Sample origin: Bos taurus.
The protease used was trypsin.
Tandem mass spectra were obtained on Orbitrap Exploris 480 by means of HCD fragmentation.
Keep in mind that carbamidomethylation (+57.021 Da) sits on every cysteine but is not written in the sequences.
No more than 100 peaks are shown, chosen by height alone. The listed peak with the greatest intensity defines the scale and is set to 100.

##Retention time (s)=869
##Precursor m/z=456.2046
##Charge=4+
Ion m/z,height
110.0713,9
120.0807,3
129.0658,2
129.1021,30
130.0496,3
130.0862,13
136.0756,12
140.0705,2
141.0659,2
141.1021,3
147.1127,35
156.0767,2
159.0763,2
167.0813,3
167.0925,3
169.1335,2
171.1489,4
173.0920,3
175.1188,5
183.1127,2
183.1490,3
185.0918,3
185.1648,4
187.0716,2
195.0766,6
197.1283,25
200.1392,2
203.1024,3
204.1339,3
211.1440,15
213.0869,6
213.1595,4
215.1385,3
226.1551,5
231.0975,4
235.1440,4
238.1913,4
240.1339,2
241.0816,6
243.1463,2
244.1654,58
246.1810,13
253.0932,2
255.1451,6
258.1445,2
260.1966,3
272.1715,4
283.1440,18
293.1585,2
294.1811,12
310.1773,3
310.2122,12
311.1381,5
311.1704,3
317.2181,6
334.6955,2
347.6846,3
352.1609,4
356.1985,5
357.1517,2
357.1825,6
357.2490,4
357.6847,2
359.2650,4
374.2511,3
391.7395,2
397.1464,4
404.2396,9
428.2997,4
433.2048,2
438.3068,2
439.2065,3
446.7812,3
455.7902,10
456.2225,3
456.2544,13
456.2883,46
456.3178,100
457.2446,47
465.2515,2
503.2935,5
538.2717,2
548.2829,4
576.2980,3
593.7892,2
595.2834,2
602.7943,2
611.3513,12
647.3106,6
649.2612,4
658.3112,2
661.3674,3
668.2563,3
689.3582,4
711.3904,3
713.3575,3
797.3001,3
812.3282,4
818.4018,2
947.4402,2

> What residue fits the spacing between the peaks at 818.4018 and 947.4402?
Difference 129.0384, in line with glutamate (E) (residue mass 129.0426).

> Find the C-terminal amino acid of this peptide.
K, lysine.

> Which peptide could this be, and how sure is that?
EEETEEKEEGEEARK (very strong, 99%)

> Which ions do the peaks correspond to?
y1 at 147.11 | y1-H2O at 129.10 | y1-NH3 at 130.09 | b2-H2O at 241.08 | y4 at 503.29 | y6 at 689.36 | a2 at 231.10 | y3 at 374.25 | y10++ at 602.79 | y10-H2O++ at 593.79 | y9++ at 538.27 | y8 at 947.44 | y11-H2O++ at 658.31 | y4-H2O++ at 243.15 | y7 at 818.40

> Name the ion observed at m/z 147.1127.
The signal at m/z 147.1127 corresponds to y1, namely the last residue (K), charge 1+.

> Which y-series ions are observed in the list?
y1, y3, y4, y6, y7, y8, y9 and y10.

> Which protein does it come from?
Cyclic nucleotide-gated channel beta-1 (CNGB1, Q28181), residues 1375 to 1389; the same sequence is also encoded elsewhere (other genes: 1).

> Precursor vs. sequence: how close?
Referenced to the computed m/z of 456.2051, the error is -1.0 ppm.